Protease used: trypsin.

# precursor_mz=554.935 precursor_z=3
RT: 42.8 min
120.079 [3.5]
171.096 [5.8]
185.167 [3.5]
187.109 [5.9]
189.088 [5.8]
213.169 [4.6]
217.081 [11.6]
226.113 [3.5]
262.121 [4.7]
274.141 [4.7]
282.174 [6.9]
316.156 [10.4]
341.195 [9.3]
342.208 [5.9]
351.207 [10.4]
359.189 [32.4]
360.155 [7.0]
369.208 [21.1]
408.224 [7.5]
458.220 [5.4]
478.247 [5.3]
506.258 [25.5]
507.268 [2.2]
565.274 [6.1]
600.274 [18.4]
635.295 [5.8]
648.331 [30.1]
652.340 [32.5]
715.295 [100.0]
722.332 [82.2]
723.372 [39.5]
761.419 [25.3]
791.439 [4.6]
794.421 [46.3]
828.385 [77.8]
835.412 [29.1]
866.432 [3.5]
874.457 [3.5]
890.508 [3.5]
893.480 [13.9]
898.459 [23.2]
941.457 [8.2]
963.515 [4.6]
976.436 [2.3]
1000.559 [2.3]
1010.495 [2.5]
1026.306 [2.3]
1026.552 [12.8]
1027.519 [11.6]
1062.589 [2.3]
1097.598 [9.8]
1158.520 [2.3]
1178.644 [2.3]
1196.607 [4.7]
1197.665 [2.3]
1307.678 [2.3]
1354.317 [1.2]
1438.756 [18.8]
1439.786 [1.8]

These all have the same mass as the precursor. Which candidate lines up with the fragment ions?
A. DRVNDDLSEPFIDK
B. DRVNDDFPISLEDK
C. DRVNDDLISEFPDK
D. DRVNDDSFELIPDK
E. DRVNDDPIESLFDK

DRVNDDLISEFPDK, candidate C.

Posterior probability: 99%
Fragment assignments: immonium F = 120.08, y3-H2O++ = 171.10, internal SE-CO = 189.09, internal SE = 217.08, y3 = 359.19, internal FPD = 360.16, y4 = 506.26, y4 isotope = 507.27, b5 = 600.27, y5 = 635.30, b6 = 715.30, y6 = 722.33, b7 = 828.39, y7 = 835.41, b8 = 941.46, b9-H2O = 1010.50